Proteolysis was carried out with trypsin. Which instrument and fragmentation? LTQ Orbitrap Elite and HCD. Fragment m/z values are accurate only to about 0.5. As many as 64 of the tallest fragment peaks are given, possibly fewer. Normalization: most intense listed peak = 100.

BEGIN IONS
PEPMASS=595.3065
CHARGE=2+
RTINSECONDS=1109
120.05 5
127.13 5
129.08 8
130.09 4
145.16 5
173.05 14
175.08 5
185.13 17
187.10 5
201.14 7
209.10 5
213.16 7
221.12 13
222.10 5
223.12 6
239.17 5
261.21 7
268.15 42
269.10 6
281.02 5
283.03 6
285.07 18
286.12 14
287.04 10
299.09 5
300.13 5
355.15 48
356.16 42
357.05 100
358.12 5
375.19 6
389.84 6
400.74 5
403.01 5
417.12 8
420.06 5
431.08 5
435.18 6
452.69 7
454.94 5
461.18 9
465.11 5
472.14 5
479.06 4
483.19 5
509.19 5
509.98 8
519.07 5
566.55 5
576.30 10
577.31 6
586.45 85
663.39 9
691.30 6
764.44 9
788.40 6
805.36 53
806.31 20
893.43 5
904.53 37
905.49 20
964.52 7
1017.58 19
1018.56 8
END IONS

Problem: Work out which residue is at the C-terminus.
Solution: Lysine [K].

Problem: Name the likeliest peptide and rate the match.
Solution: ATLVNDDSLNK
Confidence in the match: 0.99

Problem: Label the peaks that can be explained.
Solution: y1-H2O at 129.08, a2 at 145.16, b2 at 173.05, y2 at 261.21, b3-H2O at 268.15, y4 at 461.18, y5 at 576.30, prec-H2O^2 at 586.45, y6 at 691.30, y7 at 805.36, y7 13C at 806.31, y8 at 904.53, y8 13C at 905.49, y9 at 1017.58, y9 13C at 1018.56

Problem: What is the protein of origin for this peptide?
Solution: SLH domain-containing protein (Ccel_3398, B8I1Q1, Ruminiclostridium cellulolyticum), residues 593 to 603.

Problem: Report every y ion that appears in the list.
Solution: y2, y4, y5, y6, y7, y8 and y9.

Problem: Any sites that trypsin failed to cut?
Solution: There are none.